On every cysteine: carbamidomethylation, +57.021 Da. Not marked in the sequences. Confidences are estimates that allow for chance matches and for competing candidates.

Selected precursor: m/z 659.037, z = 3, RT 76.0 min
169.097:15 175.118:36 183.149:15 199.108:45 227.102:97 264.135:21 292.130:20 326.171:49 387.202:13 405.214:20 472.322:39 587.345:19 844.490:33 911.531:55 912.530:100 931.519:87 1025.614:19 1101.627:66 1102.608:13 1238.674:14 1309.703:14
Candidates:
1) IPEVVQAHGLSGSIDLLAR (fairly high, 90%)
Backbone bonds with an ion: 8 of 18; Residues the ladder does not order: I1-Q6, G9-L10, G12-I14, L16-A18
Peak annotations:
169.097 15 ?
175.118 36 y1
183.149 15 a2
199.108 45 internal PE-CO
227.102 97 internal PE
264.135 21 ?
292.130 20 ?
326.171 49 internal PEV
387.202 13 ?
405.214 20 ?
472.322 39 y4
587.345 19 y5
844.490 33 y8
911.531 55 ?
912.530 100 ?
931.519 87 y9
1025.614 19 ?
1101.627 66 y11
1102.608 13 ?
1238.674 14 y12
1309.703 14 y13

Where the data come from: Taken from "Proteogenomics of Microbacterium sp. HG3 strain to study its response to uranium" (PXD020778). Sample: Microbacterium sp. Conditions of this sample: strain: HG3. The protein sample was treated with trypsin for digestion. Recorded on Q Exactive HF.